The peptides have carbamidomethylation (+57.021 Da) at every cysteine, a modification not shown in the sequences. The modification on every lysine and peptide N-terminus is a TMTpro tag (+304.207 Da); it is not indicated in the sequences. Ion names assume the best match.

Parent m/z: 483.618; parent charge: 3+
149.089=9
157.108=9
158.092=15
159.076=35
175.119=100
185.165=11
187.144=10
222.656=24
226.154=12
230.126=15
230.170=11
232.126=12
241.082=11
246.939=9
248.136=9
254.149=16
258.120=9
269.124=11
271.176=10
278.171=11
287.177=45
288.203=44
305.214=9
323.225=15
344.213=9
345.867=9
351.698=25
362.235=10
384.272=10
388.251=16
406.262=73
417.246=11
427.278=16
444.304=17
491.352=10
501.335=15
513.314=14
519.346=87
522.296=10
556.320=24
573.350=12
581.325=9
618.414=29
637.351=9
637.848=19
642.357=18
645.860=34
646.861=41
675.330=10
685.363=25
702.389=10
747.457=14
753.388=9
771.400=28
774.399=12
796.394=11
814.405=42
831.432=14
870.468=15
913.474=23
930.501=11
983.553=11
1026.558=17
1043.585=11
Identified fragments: y1 +R at 175.119, y2 +L at 288.203, y3 +R at 444.304, y3++ at 222.656, y4 +E at 573.350, y4++ at 287.177, y5 +E at 702.389, y5++ at 351.698, y6 +E at 831.432, y7 +V at 930.501, y8 +L at 1043.585, y8++ at 522.296, b1 +T at 406.262, b2 +L at 519.346, b3 +V at 618.414, b4 +E at 747.457, b7++ +EER at 581.325, y1-H2O at 157.108, y1-NH3 at 158.092, y2-NH3 at 271.176, y3-NH3 at 427.278, y4-NH3 at 556.320, y4-H2O++ at 278.171, y5-NH3 at 685.363, y6-NH3 at 814.405, y7-NH3 at 913.474, y8-NH3 at 1026.558, b2-H2O at 501.335, a2 at 491.352, tag ion at 305.214
Peptide matches:
#1 TLVEEERLR (confidence 99%)
Molecular formula: C56[13C]7H110N16[15N]2O20; Theoretical neutral mass: 1447.8319 Da; Intensity explained: 61%; Bond coverage: 8 of 8; Protein match: SRC kinase signaling inhibitor 1 (Srcin1, Q9QXY2); Precursor neutral mass: 1447.832 Da; Stretches of unproven order: none

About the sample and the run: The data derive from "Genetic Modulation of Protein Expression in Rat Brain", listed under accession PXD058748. The specimen is from Rattus norvegicus. Protein cleavage by trypsin. The mass spectrometer used was Orbitrap Fusion, with HCD as the fragmentation method.